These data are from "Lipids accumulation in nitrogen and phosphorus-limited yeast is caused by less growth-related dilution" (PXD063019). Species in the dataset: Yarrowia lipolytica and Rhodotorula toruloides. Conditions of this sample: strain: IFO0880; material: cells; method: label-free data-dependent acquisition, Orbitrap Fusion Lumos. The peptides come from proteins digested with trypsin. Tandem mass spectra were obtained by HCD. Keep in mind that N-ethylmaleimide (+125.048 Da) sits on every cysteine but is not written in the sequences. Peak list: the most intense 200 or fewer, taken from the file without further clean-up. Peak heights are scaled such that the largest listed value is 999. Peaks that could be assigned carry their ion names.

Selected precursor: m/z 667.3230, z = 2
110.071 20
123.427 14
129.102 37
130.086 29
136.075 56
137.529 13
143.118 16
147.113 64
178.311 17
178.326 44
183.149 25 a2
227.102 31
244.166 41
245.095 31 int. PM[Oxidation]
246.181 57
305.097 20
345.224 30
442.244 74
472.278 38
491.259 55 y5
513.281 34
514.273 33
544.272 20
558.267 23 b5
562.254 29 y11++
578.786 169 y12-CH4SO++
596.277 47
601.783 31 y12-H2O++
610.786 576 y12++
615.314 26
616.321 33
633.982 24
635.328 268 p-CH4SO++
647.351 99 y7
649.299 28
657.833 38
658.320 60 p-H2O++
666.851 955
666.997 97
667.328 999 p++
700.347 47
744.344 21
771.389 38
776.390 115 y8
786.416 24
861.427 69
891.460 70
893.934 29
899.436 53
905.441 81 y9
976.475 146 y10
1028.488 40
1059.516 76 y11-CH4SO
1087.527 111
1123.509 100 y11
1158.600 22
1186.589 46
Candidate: LPM[Oxidation]AEEGVSTGAR (very strong)
PTMs: oxidation on M3; Monoisotopic mass: 1332.6344 Da; Error: -2.2 ppm; Backbone bonds with an ion: 7 of 12; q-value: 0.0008; Observed mass: 1332.631 Da